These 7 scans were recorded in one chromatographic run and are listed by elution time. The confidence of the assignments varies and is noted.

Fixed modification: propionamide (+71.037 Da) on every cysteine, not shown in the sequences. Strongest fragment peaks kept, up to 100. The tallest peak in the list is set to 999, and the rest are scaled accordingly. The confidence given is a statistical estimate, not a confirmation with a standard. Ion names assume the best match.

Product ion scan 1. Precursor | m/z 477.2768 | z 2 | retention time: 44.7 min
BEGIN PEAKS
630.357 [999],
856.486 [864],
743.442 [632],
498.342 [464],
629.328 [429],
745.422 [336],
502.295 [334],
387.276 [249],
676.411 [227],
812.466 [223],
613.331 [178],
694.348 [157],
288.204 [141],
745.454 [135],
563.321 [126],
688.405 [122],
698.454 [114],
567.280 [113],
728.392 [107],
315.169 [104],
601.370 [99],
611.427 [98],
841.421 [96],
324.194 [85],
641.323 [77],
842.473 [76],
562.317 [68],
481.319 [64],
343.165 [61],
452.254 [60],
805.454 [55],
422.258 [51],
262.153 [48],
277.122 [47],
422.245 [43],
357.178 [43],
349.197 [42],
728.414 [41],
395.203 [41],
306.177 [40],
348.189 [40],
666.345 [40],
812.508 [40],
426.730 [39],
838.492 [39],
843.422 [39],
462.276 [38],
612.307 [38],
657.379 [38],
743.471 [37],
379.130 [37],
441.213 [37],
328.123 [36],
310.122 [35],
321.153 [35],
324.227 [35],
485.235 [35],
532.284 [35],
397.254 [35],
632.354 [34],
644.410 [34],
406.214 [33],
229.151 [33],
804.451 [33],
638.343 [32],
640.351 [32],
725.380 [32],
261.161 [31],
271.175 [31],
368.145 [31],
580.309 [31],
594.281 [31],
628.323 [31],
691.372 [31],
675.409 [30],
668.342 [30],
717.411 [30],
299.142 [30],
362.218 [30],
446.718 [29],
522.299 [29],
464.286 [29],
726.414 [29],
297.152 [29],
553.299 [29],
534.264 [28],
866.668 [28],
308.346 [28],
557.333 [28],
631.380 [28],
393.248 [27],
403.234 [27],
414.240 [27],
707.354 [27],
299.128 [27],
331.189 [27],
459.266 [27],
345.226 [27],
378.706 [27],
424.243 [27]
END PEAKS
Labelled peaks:
- 288.204: y2 +LR
- 387.276: y3 +V
- 502.295: y4 +D
- 630.357: y5 +Q
- 743.442: y6 +L
- 324.194: b3 +N[Ammonia-loss]LL
- 452.254: b4 +Q
- 567.280: b5 +D
- 666.345: b6 +V
- 271.175: y2-NH3
- 613.331: y5-NH3
- 726.414: y6-NH3
- 306.177: b3-H2O
- 343.165: int. QDV
- 357.178: int. LQD
Candidate: N[Ammonia-loss]LLQDVLR (likely, 70%)

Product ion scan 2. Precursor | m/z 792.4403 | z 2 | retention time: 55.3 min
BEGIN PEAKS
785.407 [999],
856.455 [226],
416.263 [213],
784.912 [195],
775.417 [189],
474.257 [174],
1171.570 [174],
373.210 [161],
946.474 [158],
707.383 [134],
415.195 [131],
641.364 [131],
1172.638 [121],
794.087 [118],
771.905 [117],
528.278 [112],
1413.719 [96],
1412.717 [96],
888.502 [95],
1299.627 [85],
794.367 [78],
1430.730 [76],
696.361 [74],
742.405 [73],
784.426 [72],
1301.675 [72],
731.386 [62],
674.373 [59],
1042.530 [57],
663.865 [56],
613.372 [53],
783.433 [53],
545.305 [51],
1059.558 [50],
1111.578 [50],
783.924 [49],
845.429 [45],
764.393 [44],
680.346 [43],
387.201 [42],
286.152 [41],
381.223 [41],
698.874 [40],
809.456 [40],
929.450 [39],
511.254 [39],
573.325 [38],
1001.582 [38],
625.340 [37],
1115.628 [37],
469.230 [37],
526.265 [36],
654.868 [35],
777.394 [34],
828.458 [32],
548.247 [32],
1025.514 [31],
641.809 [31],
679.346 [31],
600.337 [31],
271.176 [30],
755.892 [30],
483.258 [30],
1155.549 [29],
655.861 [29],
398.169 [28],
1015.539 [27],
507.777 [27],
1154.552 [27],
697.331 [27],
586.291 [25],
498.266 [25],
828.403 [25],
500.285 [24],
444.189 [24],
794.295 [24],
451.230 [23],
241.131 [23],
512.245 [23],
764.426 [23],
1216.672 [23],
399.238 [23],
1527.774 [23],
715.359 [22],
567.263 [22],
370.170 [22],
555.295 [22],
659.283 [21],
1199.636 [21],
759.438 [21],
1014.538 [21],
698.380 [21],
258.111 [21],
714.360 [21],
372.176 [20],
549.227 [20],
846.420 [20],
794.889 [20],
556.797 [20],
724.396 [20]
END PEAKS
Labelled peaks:
- 373.210: y3 +PEK
- 474.257: y4 +T
- 573.325: y5 +V
- 674.373: y6 +T
- 775.417: y7 +T
- 888.502: y8 +I
- 1001.582: y9 +L
- 1115.628: y10 +N
- 1216.672: y11 +T
- 707.383: y13^2 +S[Dehydrated]Q
- 696.361: b7
- 809.456: b8 +I
- 1199.636: y11-NH3
- 600.337: y11-NH3^2
- 663.865: y12-H2O^2
- 698.380: y13-H2O^2
- 698.874: y13-NH3^2
- 451.230: b5-H2O
- 679.346: b7-NH3
- 783.433: precursor-H2O^2
- 783.924: precursor-NH3^2
- 784.426: precursor-NH3^2+i
Candidate: GIS[Dehydrated]QTNLITTVTPEK (possible, 60%); else GISQT[Dehydrated]NLITTVTPEK (unlikely, 25%)
Positional isomers that this scan does not fully resolve.

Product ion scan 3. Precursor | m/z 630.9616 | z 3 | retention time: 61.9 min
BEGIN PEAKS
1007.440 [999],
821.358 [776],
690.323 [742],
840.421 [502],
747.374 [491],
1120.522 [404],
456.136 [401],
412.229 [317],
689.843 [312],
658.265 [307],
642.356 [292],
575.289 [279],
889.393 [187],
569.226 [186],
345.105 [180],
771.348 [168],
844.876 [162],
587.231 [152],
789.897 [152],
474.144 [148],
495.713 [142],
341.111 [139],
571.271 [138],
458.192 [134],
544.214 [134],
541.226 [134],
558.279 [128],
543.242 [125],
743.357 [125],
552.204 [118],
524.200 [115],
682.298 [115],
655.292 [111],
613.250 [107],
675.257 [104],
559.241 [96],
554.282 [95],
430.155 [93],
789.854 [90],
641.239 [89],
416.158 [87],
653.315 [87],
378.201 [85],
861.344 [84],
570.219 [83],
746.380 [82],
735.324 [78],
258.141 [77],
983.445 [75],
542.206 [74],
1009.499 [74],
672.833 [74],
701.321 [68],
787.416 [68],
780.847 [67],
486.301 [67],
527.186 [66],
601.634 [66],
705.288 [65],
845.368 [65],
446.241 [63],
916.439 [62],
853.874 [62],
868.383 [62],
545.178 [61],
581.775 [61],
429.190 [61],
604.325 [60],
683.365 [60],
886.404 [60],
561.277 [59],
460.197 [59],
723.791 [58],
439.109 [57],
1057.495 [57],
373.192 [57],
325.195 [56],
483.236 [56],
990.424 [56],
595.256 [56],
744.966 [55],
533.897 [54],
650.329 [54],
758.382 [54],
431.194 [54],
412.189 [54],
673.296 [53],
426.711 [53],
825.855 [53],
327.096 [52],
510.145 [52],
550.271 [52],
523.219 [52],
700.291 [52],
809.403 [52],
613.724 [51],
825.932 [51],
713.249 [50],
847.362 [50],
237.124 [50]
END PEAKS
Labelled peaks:
- 412.229: y3 +HQK
- 575.289: y4 +Y
- 690.323: y5 +D
- 821.358: y6 +M
- 1007.440: y7 +W
- 1120.522: y8 +L
- 853.874: y13^2
- 889.393: y14^2 +A
- 429.190: b4
- 543.242: b5 +N
- 658.265: b6 +D
- 771.348: b7 +L
- 258.141: y2-NH3
- 673.296: y5-NH3
- 495.713: y7-NH3^2
- 780.847: y12-NH3^2
- 844.876: y13-H2O^2
- 845.368: y13-NH3^2
- 641.239: b6-NH3
- 743.357: a7
- 345.105: int. N[Deamidated]ND
- 416.158: int. DYH
- 430.155: int. AEN[Deamidated]N
- 474.144: int. EN[Deamidated]ND
- 544.214: int. DYHQ
Candidate: IAEN[Deamidated]NDLLWMDYHQK (possible, 55%); else IAENN[Deamidated]DLLWMDYHQK (possible, 40%)
Positional isomers that this scan does not fully resolve.

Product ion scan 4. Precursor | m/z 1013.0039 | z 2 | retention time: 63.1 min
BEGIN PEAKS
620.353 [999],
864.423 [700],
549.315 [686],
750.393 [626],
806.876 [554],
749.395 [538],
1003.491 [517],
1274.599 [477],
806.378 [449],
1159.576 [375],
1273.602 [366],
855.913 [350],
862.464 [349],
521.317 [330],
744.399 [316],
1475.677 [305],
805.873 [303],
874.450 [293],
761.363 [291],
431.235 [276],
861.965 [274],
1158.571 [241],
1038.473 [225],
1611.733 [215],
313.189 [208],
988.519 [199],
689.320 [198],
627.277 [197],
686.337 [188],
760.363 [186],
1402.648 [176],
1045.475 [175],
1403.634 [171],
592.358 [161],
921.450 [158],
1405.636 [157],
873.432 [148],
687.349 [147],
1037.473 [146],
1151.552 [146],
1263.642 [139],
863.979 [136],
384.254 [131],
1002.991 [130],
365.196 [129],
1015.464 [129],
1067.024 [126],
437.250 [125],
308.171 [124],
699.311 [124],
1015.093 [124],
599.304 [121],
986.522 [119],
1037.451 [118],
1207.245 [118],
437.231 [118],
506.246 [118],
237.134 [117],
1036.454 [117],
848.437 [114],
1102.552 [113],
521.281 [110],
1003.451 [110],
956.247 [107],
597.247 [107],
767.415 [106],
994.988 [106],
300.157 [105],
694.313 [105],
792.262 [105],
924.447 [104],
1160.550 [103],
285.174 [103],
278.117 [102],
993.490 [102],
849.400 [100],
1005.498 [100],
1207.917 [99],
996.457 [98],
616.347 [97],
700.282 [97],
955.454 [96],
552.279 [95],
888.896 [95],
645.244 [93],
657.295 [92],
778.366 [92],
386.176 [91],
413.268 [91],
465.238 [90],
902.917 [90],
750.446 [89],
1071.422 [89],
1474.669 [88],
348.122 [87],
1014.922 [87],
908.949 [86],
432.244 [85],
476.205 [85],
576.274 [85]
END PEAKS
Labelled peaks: nothing assigned
Candidate: unknown

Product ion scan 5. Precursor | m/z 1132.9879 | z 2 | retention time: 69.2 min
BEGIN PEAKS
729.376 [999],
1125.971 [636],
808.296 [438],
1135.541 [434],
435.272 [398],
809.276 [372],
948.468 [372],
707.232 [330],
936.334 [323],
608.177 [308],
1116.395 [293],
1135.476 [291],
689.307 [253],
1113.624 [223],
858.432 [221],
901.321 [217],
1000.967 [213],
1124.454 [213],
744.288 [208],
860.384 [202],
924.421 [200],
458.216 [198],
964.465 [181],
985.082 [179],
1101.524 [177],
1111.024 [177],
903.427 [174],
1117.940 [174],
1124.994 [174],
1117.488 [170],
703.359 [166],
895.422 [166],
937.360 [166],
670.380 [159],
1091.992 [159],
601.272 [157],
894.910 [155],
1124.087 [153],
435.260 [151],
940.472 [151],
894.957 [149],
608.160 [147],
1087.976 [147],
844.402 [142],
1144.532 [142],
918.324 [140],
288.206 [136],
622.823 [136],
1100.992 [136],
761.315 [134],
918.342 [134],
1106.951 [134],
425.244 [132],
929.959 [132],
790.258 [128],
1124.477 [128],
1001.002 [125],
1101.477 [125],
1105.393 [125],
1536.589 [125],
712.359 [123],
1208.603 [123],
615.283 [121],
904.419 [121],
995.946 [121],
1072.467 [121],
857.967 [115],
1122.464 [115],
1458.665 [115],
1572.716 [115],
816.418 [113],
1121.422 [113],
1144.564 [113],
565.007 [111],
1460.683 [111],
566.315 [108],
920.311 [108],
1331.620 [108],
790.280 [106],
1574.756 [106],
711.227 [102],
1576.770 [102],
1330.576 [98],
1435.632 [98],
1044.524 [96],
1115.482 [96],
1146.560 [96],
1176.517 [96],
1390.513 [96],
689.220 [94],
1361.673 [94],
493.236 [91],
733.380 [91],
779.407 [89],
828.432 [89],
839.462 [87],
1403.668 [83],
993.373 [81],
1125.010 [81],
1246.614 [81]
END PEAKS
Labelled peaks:
- 288.206: y2 +LR
- 435.272: y3 +F
- 566.315: y4 +M
- 729.376: y5 +Y
- 1144.532: y9
- 995.946: y17^2
- 608.177: b5
- 707.232: b6 +V
- 808.296: b7 +T
- 936.334: b8 +Q
- 993.373: b9 +G
- 1121.422: b10 +Q
- 1536.589: b14
- 712.359: y5-NH3
- 689.220: b6-H2O
- 744.288: b7-CH4SO
- 790.280: b7-H2O
- 918.342: b8-H2O
- 1390.513: b13-H2O
- 1100.992: precursor-CH4SO^2
- 1124.477: precursor-NH3^2
Candidate: [Formyl]-DMGEM[Oxidation]VTQGQTDAQYMFLR (possible, 60%); else [Formyl]-DM[Oxidation]GEMVTQGQTDAQYMFLR (unlikely, 25%)
Positional isomers that this scan does not fully resolve.

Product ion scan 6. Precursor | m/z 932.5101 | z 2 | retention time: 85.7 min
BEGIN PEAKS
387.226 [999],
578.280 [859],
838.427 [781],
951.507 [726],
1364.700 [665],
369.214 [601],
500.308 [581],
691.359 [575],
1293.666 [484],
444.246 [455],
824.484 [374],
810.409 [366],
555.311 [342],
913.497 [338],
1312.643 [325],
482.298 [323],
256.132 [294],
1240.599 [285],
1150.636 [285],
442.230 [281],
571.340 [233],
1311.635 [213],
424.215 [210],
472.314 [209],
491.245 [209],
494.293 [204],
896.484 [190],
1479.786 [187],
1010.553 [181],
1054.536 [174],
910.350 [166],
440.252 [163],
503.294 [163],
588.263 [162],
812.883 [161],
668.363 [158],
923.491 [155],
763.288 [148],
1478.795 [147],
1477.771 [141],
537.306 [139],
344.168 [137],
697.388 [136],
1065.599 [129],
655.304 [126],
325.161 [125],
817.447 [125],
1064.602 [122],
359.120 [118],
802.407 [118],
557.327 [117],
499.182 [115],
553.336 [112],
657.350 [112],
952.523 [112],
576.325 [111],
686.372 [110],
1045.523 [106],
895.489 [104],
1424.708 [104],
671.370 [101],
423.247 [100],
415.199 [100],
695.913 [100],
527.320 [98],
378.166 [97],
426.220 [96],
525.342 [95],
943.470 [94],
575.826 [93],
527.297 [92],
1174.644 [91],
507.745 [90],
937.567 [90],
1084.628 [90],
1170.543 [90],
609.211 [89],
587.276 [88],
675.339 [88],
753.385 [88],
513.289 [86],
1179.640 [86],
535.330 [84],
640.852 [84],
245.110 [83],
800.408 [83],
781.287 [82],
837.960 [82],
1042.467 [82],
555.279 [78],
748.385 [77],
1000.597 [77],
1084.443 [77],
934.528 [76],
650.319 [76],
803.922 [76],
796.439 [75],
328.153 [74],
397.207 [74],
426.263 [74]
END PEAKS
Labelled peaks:
- 491.245: y4
- 578.280: y5 +S
- 691.359: y6 +L
- 838.427: y7 +F
- 951.507: y8 +I
- 1064.602: y9 +I
- 1293.666: y11 +DN
- 1364.700: y12 +A
- 1477.771: y13 +I
- 387.226: b4
- 500.308: b5 +I
- 571.340: b6 +A
- 686.372: b7 +D
- 800.408: b8 +N
- 913.497: b9 +I
- 837.960: y15-NH3^2
- 256.132: b3-H2O
- 369.214: b4-H2O
- 482.298: b5-H2O
- 553.336: b6-H2O
- 668.363: b7-H2O
- 895.489: b9-H2O
- 896.484: b9-NH3
- 472.314: a5
- 923.491: precursor-H2O^2
- 1065.599: y9+i
Candidate: ATTIIADNIIFLSDQTK (confident, 99%)
Formula: C83H138N20O28
Monoisotopic mass: 1862.9989 Da
Backbone bonds with an ion: 10 of 16

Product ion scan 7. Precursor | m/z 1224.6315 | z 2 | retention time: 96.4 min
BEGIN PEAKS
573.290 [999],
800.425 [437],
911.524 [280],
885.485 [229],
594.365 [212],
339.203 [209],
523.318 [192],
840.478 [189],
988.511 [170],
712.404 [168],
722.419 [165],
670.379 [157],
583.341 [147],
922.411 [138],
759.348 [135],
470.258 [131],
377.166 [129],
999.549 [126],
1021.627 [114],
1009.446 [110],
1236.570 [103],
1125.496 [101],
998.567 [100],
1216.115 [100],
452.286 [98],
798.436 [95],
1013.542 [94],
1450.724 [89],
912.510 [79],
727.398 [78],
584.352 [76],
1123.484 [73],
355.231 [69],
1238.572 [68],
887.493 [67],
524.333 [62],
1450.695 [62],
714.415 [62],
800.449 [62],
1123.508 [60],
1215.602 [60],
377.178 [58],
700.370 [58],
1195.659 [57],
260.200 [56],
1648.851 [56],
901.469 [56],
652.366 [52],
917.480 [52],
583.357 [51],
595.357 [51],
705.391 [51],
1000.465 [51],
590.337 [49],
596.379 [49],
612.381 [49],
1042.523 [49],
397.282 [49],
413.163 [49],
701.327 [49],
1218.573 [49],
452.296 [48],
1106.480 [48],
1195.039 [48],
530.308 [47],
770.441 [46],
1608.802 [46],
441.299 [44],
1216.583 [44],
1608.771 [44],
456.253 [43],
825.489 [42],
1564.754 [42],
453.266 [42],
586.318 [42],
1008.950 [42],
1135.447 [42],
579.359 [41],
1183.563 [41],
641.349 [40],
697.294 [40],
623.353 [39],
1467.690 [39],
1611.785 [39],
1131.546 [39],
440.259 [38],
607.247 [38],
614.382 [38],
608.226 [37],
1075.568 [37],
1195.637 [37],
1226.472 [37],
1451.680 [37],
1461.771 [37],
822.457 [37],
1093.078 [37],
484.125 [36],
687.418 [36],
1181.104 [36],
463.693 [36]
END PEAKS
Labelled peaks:
- 800.425: y7
- 901.469: y8 +T
- 988.511: y9 +S
- 1450.724: y13
- 1608.802: y15 +AS
- 470.258: b5
- 583.341: b6 +I
- 670.379: b7 +S
- 727.398: b8 +G
- 840.478: b9 +I
- 911.524: b10 +A
- 998.567: b11 +S
- 1648.851: b17
- 652.366: b7-H2O
- 822.457: b9-H2O
- 1216.115: precursor-NH3^2
Candidate: DLLGAISGIASPYTTSTPNIN[Deamidated]SVR (possible, 40%); else DLLGAISGIASPYTTSTPN[Deamidated]INSVR (unlikely, 35%); else DLLGAISGIASPYTTSTPNINSVR[Deamidated] (unlikely, 10%)
Positional isomers that this scan does not fully resolve.

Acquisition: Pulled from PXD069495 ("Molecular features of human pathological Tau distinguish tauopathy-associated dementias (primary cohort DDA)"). The sample was taken from Homo sapiens. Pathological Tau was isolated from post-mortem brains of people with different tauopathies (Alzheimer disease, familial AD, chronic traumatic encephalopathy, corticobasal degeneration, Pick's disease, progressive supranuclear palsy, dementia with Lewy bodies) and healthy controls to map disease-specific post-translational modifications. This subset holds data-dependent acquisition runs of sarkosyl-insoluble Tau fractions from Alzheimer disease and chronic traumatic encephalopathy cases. Recorded for this sample: material: cerebral cortex; clinical group: chronic traumatic encephalopathy; extract: sarkosyl-insoluble fraction. Protease for the digest: trypsin. The mass spectrometer was timsTOF Pro.